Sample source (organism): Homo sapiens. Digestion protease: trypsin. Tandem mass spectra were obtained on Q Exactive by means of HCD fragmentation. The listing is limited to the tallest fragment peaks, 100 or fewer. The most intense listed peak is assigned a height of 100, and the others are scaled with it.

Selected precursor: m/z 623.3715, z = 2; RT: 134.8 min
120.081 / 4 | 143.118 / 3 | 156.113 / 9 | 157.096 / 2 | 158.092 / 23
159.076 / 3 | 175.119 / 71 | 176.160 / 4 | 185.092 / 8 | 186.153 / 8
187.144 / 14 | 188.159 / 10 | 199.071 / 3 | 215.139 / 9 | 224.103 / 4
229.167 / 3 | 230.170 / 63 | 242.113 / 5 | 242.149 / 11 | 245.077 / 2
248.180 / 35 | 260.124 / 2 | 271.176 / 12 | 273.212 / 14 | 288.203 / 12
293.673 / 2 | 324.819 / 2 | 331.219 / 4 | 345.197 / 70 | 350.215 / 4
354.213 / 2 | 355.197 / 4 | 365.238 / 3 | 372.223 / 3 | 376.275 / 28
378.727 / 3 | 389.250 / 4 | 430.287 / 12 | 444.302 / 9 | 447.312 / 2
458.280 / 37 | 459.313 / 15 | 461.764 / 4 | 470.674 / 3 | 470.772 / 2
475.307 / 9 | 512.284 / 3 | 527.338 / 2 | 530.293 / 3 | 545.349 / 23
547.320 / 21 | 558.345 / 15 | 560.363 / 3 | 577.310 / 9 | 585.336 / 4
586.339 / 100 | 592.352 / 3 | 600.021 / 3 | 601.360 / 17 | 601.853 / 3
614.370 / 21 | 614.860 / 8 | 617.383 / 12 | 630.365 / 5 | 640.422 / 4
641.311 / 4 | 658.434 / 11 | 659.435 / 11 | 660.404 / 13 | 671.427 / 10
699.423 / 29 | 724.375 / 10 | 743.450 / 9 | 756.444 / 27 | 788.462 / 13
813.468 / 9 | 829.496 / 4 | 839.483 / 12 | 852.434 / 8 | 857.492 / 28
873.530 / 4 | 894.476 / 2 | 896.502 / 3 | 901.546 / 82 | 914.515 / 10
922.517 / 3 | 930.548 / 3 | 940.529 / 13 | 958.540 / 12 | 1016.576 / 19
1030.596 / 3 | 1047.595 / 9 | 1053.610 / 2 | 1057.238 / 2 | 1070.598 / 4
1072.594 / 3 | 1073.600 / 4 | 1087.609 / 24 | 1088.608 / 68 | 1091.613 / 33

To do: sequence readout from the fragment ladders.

With m/z 623.3715 and charge 2+, the precursor has a neutral mass of 1244.728 Da.

y fragments, read from the C-terminus, starting with one water and one proton (19.018):
y1 175.119: +156.101 = R
y2 288.203: +113.084 = L/I
y3 389.250: +101.047 = T
y5 547.320: +158.070 = tentatively A + S, or G + T, order unknown
y6 660.404: +113.084 = L/I
y7 788.462: +128.058 = Q
y8 901.546: +113.084 = L/I
MH+ minus the last y ion: 344.19 = D with the terminal +229.16

Reading from the N-terminal end, the b series starts at a proton (1.007):
b1 345.197: +344.190 = D with the terminal +229.16
b2 458.280: +113.083 = L/I
b3 586.339: +128.059 = Q
b4 699.423: +113.084 = L/I
b5 756.444: +57.021 = G
b6 857.492: +101.048 = T
b7 958.540: +101.048 = T
From the last b ion to the whole peptide (MH+ - H2O): 269.19 = tentatively L/I + R, order unknown

The matched peptide reads [+229.1629]-DLQIGTTLR and has a calculated mass of 1244.729 Da. The mass differences alone cannot distinguish L from I.

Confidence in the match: 99%
Peak identities: y(1)-NH3 at 158.092, int(GT) at 159.076, y(1) at 175.119, int(TL-CO) at 187.144, int(TL) at 215.139, tag ion at 230.170, int(GTT-H2O) at 242.113, int(LQ) at 242.149, int(GTT) at 260.124, y(2)-NH3 at 271.176, y(2) at 288.203, b(1) at 345.197, y(3)-NH3 at 372.223, y(3) at 389.250, a(2) at 430.287, b(2) at 458.280, y(5)-NH3 at 530.293, y(5) at 547.320, a(3) at 558.345, b(3) at 586.339, precursor-H2O++ at 614.370, precursor-NH3++ at 614.860, y(6) at 660.404, a(4) at 671.427, b(4) at 699.423, b(5) at 756.444, y(7) at 788.462, a(6) at 829.496, b(6)-H2O at 839.483, b(6) at 857.492, y(8) at 901.546, a(7) at 930.548, b(7)-H2O at 940.529, b(7) at 958.540, b(8)-H2O at 1053.610